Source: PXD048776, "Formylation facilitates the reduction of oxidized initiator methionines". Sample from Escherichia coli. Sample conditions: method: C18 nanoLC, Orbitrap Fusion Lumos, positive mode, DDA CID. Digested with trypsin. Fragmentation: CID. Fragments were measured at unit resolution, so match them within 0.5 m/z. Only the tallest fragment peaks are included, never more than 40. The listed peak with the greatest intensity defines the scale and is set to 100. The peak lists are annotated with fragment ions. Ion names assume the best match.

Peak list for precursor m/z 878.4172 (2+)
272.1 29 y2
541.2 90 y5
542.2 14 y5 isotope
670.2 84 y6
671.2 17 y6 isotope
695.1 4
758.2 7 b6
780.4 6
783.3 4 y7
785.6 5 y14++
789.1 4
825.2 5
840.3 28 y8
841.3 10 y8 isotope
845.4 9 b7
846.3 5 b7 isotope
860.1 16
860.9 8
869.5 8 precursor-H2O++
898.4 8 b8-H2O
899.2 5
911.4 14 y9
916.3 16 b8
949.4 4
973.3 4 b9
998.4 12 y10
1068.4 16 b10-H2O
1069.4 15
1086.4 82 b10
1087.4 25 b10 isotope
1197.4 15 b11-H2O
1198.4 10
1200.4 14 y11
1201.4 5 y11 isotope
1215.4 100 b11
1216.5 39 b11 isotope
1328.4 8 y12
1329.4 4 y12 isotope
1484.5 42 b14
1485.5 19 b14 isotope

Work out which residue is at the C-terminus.
The residue is arginine (R).

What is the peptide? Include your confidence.
ADQIQW[Oxidation]SAGIEPGDPR
Certainty: good

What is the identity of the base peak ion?
m/z 1215.4 = b11; the first 11 residues (ADQIQWSAGIE), charge 1+.

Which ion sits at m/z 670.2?
It is y6 at m/z 670.2: the last 6 residues (EPGDPR), charge 1+.

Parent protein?
Isocitrate lyase (aceA, P0A9G6), residues 131 to 146.